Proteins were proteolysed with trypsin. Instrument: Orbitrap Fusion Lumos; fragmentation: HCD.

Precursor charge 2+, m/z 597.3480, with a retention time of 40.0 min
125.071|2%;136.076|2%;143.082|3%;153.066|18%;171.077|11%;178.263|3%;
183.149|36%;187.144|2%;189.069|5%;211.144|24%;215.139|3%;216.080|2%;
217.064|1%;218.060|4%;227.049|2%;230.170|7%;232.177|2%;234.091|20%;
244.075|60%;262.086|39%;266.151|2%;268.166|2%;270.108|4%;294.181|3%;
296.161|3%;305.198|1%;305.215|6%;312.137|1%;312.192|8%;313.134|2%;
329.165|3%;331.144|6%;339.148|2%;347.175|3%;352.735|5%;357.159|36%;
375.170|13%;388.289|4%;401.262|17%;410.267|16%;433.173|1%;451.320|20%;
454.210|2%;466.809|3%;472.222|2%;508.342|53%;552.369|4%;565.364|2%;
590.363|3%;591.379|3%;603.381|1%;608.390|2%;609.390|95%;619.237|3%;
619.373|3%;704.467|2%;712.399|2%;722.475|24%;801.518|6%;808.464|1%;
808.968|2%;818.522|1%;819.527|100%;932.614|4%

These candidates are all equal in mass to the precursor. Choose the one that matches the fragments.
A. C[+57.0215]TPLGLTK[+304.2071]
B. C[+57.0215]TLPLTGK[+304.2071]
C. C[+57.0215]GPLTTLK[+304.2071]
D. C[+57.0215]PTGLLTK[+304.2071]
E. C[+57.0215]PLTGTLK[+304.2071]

Answer: B

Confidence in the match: near certain
Peak labels: 451.320 (y1), 508.342 (y2), 609.390 (y3), 722.475 (y4), 819.527 (y5), 410.267 (y5++), 932.614 (y6), 466.809 (y6++), 262.086 (b2), 375.170 (b3), 472.222 (b4), 591.379 (y3-H2O), 704.467 (y4-H2O), 352.735 (y4-H2O++), 801.518 (y5-H2O), 401.262 (y5-H2O++), 244.075 (b2-H2O), 357.159 (b3-H2O), 454.210 (b4-H2O), 234.091 (a2), 347.175 (a3), 183.149 (internal LP-CO), 187.144 (internal TL-CO), 211.144 (internal LP), 215.139 (internal TL), 294.181 (internal TLP-H2O), 312.192 (internal TLP), 305.215 (whole tag)